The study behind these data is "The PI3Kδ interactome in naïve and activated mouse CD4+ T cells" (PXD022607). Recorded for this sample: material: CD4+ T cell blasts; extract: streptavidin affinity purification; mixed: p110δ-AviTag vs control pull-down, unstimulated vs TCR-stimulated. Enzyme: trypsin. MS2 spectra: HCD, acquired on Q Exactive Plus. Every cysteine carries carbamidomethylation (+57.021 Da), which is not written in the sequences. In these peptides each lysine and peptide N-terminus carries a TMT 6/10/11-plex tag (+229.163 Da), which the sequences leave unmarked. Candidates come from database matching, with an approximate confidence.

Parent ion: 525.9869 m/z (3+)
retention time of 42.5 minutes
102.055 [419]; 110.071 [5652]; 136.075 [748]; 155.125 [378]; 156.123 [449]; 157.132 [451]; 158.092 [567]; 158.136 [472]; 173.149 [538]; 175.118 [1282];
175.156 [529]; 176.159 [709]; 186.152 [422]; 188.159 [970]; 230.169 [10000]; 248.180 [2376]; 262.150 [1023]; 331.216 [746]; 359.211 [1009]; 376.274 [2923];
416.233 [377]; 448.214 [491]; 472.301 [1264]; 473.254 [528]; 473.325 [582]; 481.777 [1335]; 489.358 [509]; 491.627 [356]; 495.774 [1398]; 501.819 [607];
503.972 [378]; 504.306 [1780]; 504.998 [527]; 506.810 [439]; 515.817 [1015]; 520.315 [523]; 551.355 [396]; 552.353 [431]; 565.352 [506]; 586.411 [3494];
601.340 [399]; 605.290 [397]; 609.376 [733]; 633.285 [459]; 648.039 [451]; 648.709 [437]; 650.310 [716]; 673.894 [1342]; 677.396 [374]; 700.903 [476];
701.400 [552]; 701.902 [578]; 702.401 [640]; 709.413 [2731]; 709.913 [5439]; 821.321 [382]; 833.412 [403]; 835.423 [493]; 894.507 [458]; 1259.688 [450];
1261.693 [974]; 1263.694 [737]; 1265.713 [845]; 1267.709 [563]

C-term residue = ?
Lysine [K].

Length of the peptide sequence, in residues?
Peptide length = 7 residues.

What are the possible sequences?
- ENCKPLK (0.99)

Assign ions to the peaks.
y1 376.274 | y2 489.358 | y3 586.411 | y5(2+) 552.353 | y6(2+) 609.376 | b1 359.211 | b2 473.254 | b3 633.285 | b4(2+) 495.774 | a1 331.216 | a3 605.290 | precursor-17(3+) 520.315 | immonium E 102.055 | whole tag 230.169

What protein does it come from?
Dual specificity protein kinase CLK3 (Clk3, O35492), residues 426 to 432.